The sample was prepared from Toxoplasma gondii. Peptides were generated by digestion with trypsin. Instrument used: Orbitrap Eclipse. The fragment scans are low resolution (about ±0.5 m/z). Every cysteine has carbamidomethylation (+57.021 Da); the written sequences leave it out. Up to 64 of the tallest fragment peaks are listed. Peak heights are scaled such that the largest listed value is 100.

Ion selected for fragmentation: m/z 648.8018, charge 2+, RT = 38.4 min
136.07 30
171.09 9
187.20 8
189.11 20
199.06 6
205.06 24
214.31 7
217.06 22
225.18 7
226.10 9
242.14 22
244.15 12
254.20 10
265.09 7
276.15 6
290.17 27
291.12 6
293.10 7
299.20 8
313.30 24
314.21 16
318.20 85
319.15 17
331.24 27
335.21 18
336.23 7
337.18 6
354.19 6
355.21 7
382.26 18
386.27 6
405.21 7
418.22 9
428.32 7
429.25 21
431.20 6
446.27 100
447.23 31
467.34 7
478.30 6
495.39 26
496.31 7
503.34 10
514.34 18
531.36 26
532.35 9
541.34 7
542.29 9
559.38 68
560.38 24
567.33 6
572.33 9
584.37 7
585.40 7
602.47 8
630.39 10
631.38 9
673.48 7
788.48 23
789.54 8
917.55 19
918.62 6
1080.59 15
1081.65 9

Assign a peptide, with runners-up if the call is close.
SEYEDAVNLEK
How sure: high, 99%

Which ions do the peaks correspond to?
136.07 (Y immonium), 788.48 (y7), 217.06 (b2), 189.11 (a2), 917.55 (y8), 1080.59 (y9), 503.34 (y4), 1081.65 (y9 M+1), 602.47 (y5), 789.54 (y7 M+1), 584.37 (y5-H2O), 673.48 (y6), 199.06 (b2-H2O), 276.15 (y2), 918.62 (y8 M+1)